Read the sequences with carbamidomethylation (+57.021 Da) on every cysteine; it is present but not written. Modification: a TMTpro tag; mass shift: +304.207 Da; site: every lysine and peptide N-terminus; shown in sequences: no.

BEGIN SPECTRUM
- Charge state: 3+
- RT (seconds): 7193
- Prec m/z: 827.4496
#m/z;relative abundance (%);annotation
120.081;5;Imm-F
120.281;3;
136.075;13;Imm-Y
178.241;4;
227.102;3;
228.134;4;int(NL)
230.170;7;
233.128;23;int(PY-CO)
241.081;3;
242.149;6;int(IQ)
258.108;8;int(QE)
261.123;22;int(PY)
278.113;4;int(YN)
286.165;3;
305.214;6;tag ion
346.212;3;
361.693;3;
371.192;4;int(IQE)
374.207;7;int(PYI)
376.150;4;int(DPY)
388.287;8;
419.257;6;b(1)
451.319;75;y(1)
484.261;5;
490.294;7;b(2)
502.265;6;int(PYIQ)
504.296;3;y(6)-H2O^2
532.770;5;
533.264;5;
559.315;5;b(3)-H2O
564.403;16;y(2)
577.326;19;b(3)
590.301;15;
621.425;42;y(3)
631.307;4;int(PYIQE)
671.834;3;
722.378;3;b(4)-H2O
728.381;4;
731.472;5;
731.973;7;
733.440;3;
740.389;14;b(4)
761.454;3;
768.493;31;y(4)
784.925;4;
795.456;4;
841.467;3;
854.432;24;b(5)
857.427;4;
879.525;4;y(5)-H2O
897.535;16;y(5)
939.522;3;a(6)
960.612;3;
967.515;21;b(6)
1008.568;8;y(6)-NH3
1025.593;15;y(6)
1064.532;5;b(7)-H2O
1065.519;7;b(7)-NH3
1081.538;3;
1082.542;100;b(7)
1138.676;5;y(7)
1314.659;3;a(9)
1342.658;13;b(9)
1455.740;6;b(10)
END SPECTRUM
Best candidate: NASYNLDPYIQEFGIK, 0.99
Modified residues: only the fixed ones | Matched intensity: 84% | Organism: Homo sapiens | Order taken from the database: P8-Y9

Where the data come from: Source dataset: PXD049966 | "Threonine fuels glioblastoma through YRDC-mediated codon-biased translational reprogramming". Sampled organism(s): Homo sapiens. Sample conditions: strain: GSC456; material: glioblastoma stem cells; health: glioblastoma; fraction: 04. The protease used was trypsin. MS instrument: Orbitrap Fusion Lumos | fragmentation: HCD.